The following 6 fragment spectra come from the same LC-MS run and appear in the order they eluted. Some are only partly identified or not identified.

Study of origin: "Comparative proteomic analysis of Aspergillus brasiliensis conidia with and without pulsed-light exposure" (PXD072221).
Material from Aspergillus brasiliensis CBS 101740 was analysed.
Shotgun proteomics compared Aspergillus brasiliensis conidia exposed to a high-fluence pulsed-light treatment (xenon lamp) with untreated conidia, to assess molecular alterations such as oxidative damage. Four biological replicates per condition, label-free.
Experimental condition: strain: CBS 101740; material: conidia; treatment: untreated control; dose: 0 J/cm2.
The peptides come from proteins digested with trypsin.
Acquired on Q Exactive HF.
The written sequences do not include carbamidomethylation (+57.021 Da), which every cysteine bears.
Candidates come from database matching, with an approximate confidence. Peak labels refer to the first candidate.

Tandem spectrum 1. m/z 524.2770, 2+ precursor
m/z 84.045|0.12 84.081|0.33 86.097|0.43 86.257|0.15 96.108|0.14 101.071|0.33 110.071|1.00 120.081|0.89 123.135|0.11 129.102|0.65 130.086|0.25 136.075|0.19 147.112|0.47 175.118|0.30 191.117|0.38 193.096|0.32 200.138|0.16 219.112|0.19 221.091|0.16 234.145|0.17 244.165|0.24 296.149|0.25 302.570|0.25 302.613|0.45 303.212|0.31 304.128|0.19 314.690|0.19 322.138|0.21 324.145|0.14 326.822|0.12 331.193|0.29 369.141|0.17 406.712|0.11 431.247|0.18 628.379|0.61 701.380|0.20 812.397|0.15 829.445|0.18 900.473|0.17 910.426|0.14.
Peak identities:
y1 +K: 147.112
y2 +P: 244.165
y3 +S: 331.193
y6 +EQI: 701.380
y7 +Q: 829.445
y8 +A: 900.473
b2 +FA: 219.112
y1-H2O: 129.102
y1-NH3: 130.086
y7-NH3++: 406.712
a2: 191.117
imm E-H2O: 84.045
imm K-NH3: 84.081
imm L/I: 86.097
imm Q: 101.071
imm F: 120.081
Matches:
#1 FAQEQISPK | 0.99

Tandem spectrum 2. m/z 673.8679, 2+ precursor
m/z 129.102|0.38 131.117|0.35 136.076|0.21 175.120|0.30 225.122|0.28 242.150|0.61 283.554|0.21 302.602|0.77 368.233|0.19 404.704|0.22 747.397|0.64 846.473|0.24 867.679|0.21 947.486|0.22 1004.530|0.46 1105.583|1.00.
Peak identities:
y1 +R: 175.120
y7: 747.397
y8 +V: 846.473
y10 +GT: 1004.530
y11 +T: 1105.583
b2 +LQ: 242.150
b2-NH3: 225.122
Matches:
#1 LQTGTVGSVESLR | 0.90

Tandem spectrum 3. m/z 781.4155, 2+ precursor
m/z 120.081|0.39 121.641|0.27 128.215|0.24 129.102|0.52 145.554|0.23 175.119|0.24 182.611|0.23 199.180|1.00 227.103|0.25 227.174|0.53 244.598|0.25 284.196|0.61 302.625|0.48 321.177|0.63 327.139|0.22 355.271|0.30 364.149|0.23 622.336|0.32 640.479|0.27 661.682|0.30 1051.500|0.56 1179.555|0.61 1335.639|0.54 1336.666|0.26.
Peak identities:
y3 +SSK: 321.177
y6 +TTV: 622.336
y9 +DQW: 1051.500
y10 +Q: 1179.555
y12 +GV: 1335.639
b2 +IL: 227.174
b3 +G: 284.196
y1-H2O: 129.102
a2: 199.180
Matches:
#1 ILGVQDQWTTVSSK | 0.90

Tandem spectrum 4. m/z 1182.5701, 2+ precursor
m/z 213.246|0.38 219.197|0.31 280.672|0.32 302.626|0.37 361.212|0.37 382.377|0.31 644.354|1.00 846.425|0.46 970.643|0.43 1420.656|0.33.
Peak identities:
y3 +VDK: 361.212
y6 +PSV: 644.354
y8 +SD: 846.425
y14: 1420.656
Matches:
#1 ILSGEEDSLGDTSTLSDPSVVDK | 0.60

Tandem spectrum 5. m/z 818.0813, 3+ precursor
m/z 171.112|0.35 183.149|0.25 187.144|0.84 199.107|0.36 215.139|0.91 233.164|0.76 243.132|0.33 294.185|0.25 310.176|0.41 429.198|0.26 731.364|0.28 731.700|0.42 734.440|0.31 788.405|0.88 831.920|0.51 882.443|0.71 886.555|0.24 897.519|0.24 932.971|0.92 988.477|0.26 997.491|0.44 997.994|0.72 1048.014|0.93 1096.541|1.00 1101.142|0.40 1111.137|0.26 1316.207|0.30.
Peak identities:
y13++: 788.405
y14++ +S: 831.920
y15++ +T: 882.443
y16++ +T: 932.971
y17++ +E: 997.491
y18++ +T: 1048.014
y19++ +P: 1096.541
y12-NH3++: 731.364
y17-H2O++: 988.477
a2: 233.164
internal PT-CO: 171.112
internal PT: 199.107
internal EI-CO: 215.139
internal EI: 243.132
internal PTET: 429.198
y17++ isotope: 997.994
Matches:
#1 FLPTETTSPTFNDDLLREISR | 0.90

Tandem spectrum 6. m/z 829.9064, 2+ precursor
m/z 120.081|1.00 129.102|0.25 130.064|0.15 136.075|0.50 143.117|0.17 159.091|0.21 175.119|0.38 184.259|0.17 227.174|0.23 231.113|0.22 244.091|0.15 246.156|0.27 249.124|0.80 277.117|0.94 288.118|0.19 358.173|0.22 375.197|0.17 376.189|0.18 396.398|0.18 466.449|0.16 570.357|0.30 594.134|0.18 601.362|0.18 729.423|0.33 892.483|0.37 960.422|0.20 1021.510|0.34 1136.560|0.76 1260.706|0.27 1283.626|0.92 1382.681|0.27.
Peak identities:
y1 +R: 175.119
y2 +A: 246.156
y3 +E: 375.197
y5 +IL: 601.362
y6 +Q: 729.423
y7 +Y: 892.483
y9 +DE: 1136.560
y10 +F: 1283.626
y11 +V: 1382.681
b2 +EF: 277.117
b3 +V: 376.189
b3-H2O: 358.173
a2: 249.124
internal IL: 227.174
imm F: 120.081
imm Y: 136.075
Matches:
#1 EFVFDEYQILEAR | 0.99